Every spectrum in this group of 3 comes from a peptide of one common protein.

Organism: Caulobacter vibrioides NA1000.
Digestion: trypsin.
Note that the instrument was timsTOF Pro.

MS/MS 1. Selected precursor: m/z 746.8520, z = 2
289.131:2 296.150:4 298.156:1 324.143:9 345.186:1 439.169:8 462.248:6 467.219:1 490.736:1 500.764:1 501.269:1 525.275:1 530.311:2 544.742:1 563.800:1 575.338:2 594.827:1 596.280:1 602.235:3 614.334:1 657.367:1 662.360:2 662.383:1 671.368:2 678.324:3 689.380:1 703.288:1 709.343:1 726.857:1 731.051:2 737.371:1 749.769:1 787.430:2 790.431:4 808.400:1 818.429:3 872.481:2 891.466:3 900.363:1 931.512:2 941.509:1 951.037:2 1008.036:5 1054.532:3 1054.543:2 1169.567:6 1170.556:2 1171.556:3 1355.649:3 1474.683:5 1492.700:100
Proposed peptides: {"HWDYTQSIGVMR": "99%"}
Explained peaks:
y4+ 462.248
y5+ 575.338
y6+ 662.360
y7+ 790.431
y8+ 891.466
y9+ 1054.532
y10+ 1169.567
y11+ 1355.649
y11++ 678.324
b2+ 324.143
b3+ 439.169
b4+ 602.235
b5+ 703.288
b9++ 544.742
y2-NH3+ 289.131
b7-H2O+ 900.363
a2+ 296.150
parent+ 1492.700

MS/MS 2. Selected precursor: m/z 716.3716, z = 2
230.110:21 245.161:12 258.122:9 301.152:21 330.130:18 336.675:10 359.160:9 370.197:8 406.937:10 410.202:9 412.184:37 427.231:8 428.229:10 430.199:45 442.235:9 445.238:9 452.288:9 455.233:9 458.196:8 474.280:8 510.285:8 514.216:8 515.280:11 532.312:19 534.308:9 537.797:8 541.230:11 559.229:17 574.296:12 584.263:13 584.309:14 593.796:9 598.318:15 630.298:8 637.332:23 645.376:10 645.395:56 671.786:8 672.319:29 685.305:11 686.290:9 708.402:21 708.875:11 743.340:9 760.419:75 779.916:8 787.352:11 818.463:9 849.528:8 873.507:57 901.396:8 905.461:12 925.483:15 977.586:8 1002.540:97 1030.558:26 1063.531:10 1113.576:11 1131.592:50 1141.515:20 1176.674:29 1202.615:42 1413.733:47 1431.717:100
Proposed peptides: {"TGAAEELDLNGTIK": "99%"}
Explained peaks:
y5+ 532.312
y6+ 645.395
y7+ 760.419
y8+ 873.507
y9+ 1002.540
y10+ 1131.592
y11+ 1202.615
y12++ 637.332
b3+ 230.110
b4+ 301.152
b5+ 430.199
b6+ 559.229
b7+ 672.319
b8+ 787.352
y5-NH3+ 515.280
y10-H2O+ 1113.576
b5-H2O+ 412.184
b6-H2O+ 541.230
int AEE 330.130

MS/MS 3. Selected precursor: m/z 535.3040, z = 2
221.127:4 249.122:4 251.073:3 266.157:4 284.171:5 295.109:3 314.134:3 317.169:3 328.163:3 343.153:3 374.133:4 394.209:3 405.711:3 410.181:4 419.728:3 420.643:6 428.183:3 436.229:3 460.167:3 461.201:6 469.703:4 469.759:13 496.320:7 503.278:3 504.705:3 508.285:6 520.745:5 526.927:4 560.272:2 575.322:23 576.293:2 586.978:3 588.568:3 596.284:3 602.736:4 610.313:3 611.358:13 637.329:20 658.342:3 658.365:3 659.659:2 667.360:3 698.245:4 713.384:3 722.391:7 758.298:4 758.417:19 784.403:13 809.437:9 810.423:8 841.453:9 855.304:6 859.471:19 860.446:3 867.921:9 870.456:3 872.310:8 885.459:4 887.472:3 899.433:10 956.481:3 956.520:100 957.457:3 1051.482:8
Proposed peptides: {"IPTFDVLHK": "99%"}
Explained peaks:
y2+ 284.171
y4+ 496.320
y5+ 611.358
y6+ 758.417
y7+ 859.471
y8+ 956.520
y7-H2O+ 841.453
y8-H2O++ 469.759
int TF-CO 221.127
int TF 249.122
int PTFD 461.201
int PTFDV 560.272

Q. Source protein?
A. VWA domain-containing protein (CCNA_02155, A0A0H3C952).

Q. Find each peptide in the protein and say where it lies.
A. TGAAEELDLNGTIK (198-211), IPTFDVLHK (289-297), HWDYTQSIGVMR (356-367).

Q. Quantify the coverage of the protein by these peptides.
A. 35/392 residues (9%).